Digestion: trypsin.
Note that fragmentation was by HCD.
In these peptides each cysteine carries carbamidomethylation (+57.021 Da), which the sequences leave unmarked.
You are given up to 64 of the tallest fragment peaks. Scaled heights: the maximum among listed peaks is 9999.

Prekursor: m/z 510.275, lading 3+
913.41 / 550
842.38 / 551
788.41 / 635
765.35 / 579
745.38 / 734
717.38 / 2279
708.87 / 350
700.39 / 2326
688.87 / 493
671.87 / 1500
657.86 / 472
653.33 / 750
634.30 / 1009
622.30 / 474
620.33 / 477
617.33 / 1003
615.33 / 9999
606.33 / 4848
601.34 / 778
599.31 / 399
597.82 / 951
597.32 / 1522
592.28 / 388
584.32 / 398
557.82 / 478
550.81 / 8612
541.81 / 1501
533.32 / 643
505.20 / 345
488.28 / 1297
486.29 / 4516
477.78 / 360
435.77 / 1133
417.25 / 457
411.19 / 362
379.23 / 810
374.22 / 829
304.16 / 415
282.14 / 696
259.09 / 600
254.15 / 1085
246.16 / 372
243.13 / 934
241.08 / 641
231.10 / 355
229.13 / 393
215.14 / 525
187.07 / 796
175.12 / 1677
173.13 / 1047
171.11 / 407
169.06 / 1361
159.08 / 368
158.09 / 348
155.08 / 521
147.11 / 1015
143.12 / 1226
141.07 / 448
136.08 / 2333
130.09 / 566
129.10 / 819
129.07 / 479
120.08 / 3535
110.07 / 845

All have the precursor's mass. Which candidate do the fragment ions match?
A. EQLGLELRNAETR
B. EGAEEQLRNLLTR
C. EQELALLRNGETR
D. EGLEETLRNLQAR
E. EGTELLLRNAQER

Candidate D. The number of matched b and y ions is 2 for A, 4 for B, 2 for C, 12 for D and 5 for E.

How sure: high
Peak labels: internal GL-CO (143.12), y1-NH3 (158.09), a2 (159.08), b2-H2O (169.06), internal GL (171.11), y1 (175.12), b2 (187.07), internal TL (215.14), y2-NH3 (229.13), internal ET (231.10), internal EE-H2O (241.08), internal LE (243.13), y2 (246.16), internal EE (259.09), b3-H2O (282.14), y3 (374.22), y6 2+ (379.23), b4-H2O (411.19), y7 2+ (435.77), y8-NH3 2+ (477.78), y8 2+ (486.29), y9-H2O 2+ (541.81), y9 2+ (550.81), y5-NH3 (584.32), y5 (601.34), y10-H2O 2+ (606.33), y10 2+ (615.33), y11 2+ (671.87), y12 2+ (700.39)